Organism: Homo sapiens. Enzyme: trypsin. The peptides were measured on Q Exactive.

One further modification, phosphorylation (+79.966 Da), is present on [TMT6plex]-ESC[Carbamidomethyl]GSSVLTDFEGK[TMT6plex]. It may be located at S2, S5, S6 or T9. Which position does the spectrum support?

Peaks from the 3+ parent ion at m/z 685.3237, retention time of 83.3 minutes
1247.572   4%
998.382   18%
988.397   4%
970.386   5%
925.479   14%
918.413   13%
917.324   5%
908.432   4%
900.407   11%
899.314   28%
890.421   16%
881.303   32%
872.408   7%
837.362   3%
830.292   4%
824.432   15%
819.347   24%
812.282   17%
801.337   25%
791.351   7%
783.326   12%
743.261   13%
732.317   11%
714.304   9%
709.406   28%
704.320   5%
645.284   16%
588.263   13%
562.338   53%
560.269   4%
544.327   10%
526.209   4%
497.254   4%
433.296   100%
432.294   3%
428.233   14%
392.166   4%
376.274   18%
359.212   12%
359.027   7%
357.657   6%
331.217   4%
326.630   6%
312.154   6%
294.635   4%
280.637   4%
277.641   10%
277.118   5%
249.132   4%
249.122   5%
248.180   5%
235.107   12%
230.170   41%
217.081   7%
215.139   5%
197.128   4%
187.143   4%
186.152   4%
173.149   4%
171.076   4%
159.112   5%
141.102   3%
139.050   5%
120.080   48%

Evidence: b2 at 526.209 and b4 at 743.261. Fits S2. Does not fit S5. There is a fit between b2 at 526.209, b4 at 743.261 and b5 at 830.292 and S2, and none between b2 at 526.209, b4 at 743.261 and b5 at 830.292 and S6. S2 accounts for b4 at 743.261, b6 at 917.324 and y6 at 925.479, which T9 cannot do. S2 is the site: [TMT6plex]-ES[Phospho]C[Carbamidomethyl]GSSVLTDFEGK[TMT6plex].

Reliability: secure
Ion assignments: 120.080 is imm(F) | 187.143 is internal LT-CO | 197.128 is internal LT-H2O | 215.139 is internal LT | 217.081 is internal TD | 230.170 is cleaved tag | 249.122 is internal FE-CO | 277.118 is internal FE | 331.217 is a1 | 359.212 is b1 | 376.274 is y1 | 428.233 is b2-H3PO4 | 433.296 is y2 | 526.209 is b2 | 544.327 is y3-H2O | 562.338 is y3 | 588.263 is b3-H3PO4 | 645.284 is b4-H3PO4 | 709.406 is y4 | 732.317 is b5-H3PO4 | 743.261 is b4 | 812.282 is b5-H2O | 819.347 is b6-H3PO4 | 824.432 is y5 | 830.292 is b5 | 899.314 is b6-H2O | 917.324 is b6 | 918.413 is b7-H3PO4 | 925.479 is y6 | 998.382 is b7-H2O | 1247.572 is b10-H3PO4